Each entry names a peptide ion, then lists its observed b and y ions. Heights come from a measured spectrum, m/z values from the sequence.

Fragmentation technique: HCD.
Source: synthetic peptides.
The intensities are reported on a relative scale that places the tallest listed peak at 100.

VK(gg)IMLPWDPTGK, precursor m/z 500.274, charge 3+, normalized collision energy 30
147.113  6 = y1
201.621  3 = y4(2+)
204.134  14 = y2
293.673  2 = b4(2+)
305.182  10 = y3
342.214  6 = b2
400.701  92 = y7(2+)
402.235  100 = y4
455.298  15 = b3
517.262  44 = y5
586.338  57 = b4
699.422  63 = b5
703.341  55 = y6
796.475  4 = b6
800.394  88 = y7
913.478  2 = y8

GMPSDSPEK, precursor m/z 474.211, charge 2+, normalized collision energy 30
147.113  4 = y1
189.069  6 = b2
373.208  7 = y3
380.180  100 = y7(2+)
460.240  8 = y4
575.267  7 = y5
662.299  23 = y6
759.352  46 = y7

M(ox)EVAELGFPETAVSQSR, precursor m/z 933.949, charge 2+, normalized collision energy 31
277.085  36 = b2
376.154  46 = b3
447.191  13 = b4
477.242  8 = y4
576.233  9 = b5
689.317  5 = b6
748.395  11 = y7
974.490  100 = y9
1121.559  29 = y10
1178.580  87 = y11
1291.664  40 = y12
1420.707  20 = y13
1491.744  38 = y14
1590.812  6 = y15

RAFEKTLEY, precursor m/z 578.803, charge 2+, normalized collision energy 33
182.081  42 = y1
228.146  6 = b2
311.124  14 = y2
367.203  32 = b6(2+)
375.214  20 = b3
423.745  33 = b7(2+)
488.267  55 = b8(2+)
504.257  100 = b4
632.352  98 = b5
653.350  5 = y5
733.399  52 = b6
846.483  51 = b7
975.526  16 = b8

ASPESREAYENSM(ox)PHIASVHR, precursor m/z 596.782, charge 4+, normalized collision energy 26
159.076  16 = b2
175.119  2 = y1
458.759  4 = y8(2+)
569.315  6 = y5
575.793  2 = y10(2+)
632.814  6 = y11(2+)
667.318  12 = y17(3+)
682.399  2 = y6
697.336  6 = y12(2+)
710.332  14 = y18(3+)
737.336  4 = b20(3+)
742.683  100 = y19(3+)
771.694  4 = y20(3+)
778.867  2 = y13(2+)
916.511  2 = y8

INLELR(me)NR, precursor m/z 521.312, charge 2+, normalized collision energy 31
175.119  40 = y1
228.134  100 = b2
286.685  92 = y4(2+)
289.162  18 = y2
341.218  8 = b3
407.748  29 = y6(2+)
464.770  60 = y7(2+)
470.261  52 = b4
572.363  17 = y4
583.345  71 = b5
701.405  6 = y5
867.505  29 = b7

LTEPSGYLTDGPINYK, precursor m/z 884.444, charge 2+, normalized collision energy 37
147.113  28 = y1
215.139  22 = b2
310.176  47 = y2
424.219  67 = y3
634.356  29 = y5
691.377  100 = y6
806.404  26 = y7
907.452  60 = y8
1020.536  29 = y9
1183.599  10 = y10
1240.621  17 = y11
1327.653  22 = y12
1424.706  10 = y13

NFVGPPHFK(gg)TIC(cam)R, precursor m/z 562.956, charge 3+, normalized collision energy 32
175.119  8 = y1
262.119  32 = b2
335.150  4 = y2
361.187  20 = b3
375.190  3 = b7(2+)
448.234  3 = y3
469.747  1 = y6(2+)
538.277  25 = y7(2+)
549.281  11 = y4
586.803  25 = y8(2+)
635.330  87 = y9(2+)
663.840  100 = y10(2+)
713.375  68 = y11(2+)
786.909  2 = y12(2+)
791.419  15 = y5
938.488  26 = y6
1075.547  17 = y7
1172.599  38 = y8

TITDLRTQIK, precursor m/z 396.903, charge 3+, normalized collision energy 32
147.113  37 = y1
215.139  15 = b2
260.197  10 = y2
379.748  100 = y6(2+)
388.255  4 = y3
437.261  10 = y7(2+)
487.785  81 = y8(2+)
489.303  5 = y4
544.327  11 = y9(2+)
645.404  4 = y5
758.488  14 = y6
873.515  12 = y7
974.563  7 = y8

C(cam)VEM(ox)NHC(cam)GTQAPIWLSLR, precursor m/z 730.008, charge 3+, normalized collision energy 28
175.119  6 = y1
260.106  16 = b2
375.235  10 = y3
389.149  6 = b3
442.771  32 = y7(2+)
478.290  5 = y8(2+)
488.319  12 = y4
536.184  2 = b4
553.197  6 = b9(2+)
617.226  17 = b10(2+)
652.744  20 = b11(2+)
674.398  44 = y5
701.369  1 = y12(2+)
757.813  1 = b13(2+)
769.898  4 = y13(2+)
787.286  4 = b6
787.482  12 = y6
826.920  5 = y14(2+)
884.535  100 = y7
900.438  5 = y15(2+)
955.572  20 = y8
964.959  31 = y16(2+)
1014.493  1 = y17(2+)
1083.631  6 = y9
1105.386  5 = b9
1233.445  4 = b10
1241.700  2 = y11
1304.482  11 = b11

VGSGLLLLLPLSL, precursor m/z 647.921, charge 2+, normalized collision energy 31
132.102  32 = y1
157.097  3 = b2
219.134  98 = y2
244.129  2 = b3
301.151  3 = b4
332.218  5 = y3
414.235  9 = b5
429.271  100 = y4
527.319  17 = b6
542.355  37 = y5
640.403  27 = b7
753.487  41 = b8
866.571  33 = b9
963.624  8 = b10
1076.708  4 = b11

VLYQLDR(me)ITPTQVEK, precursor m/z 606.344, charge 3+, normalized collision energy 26
213.160  15 = b2
276.155  1 = y2
351.195  2 = y6(2+)
376.223  1 = b3
451.758  2 = b7(2+)
543.319  1 = y9(2+)
558.824  2 = b9(2+)
600.833  5 = y10(2+)
657.375  12 = y11(2+)
657.874  6 = b11(2+)
701.383  11 = y6
721.404  20 = y12(2+)
721.904  11 = b12(2+)
802.936  100 = y13(2+)
859.478  16 = y14(2+)